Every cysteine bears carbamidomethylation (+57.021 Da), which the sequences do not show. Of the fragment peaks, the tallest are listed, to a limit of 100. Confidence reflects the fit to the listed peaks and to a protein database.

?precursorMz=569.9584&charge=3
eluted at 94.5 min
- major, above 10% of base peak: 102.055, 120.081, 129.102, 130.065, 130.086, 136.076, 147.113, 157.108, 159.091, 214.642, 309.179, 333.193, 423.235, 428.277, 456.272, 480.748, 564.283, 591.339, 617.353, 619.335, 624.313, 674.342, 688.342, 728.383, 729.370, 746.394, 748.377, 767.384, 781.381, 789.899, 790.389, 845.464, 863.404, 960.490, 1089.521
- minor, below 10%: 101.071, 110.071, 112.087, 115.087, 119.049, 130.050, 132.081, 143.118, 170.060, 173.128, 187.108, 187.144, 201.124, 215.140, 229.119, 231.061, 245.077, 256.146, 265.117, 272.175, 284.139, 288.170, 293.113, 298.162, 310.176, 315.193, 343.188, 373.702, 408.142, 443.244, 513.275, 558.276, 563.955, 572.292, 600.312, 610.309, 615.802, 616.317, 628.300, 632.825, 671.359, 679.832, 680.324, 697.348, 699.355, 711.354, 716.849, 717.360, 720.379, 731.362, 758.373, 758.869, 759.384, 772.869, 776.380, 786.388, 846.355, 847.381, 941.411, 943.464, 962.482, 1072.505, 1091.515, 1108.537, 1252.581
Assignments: b6+ at 863.404, Imm-Y at 136.076, b3+ at 456.272, y6++ at 423.235, Imm-W at 159.091, y1-H2O+ at 129.102, y11-H2O++ at 767.384, b10++ at 688.342, y1-NH3+ at 130.086, y1+ at 147.113, b4+ at 619.335, b11++ at 781.381, b9++ at 624.313, y5+ at 746.394, Imm-E at 102.055, b5+ at 748.377, prec-NH3+++ at 564.283, y7+ at 960.490, y10-H2O++ at 674.342, a3+ at 428.277, y4++ at 309.179, y7++ at 480.748, y5-NH3+ at 729.370, y4+ at 617.353, y6+ at 845.464, a4+ at 591.339, y2+ at 333.193, y5-H2O+ at 728.383, b7+ at 962.482, b2+ at 343.188, prec-H2O+++ at 563.955, y7-NH3+ at 943.464, b8+ at 1091.515, internal-ED at 245.077, Imm-R-NH3 at 112.087, internal-VE-CO at 201.124, internal-YED at 408.142, b10-NH3++ at 679.832, internal-YE at 293.113, b11-NH3++ at 772.869, y3-H2O+ at 443.244, Imm-Q at 101.071, a5+ at 720.379, y5++ at 373.702, internal-VE at 229.119, b9-NH3++ at 615.802, internal-YE-CO at 265.117, y11++ at 776.380, internal-VERQ at 513.275, y8-NH3+ at 1072.505, a2+ at 315.193
Likeliest peptide: RWIYEDVERQWK (secure, 99%)
Molecular formula: C79H114N22O21
Calculated monoisotopic mass: 1706.8529 Da
Precursor mass error: +0.3 ppm
Explained intensity: 77%
Bond coverage: 11 of 11
Protein's organism: Homo sapiens
Observed mass: 1706.853 Da
Stretches of unproven order: none

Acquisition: The specimen is from Homo sapiens. Experimental condition: method: Q Exactive, LC-MS/MS. Protease for the digest: trypsin. Ion dissociation was performed by HCD.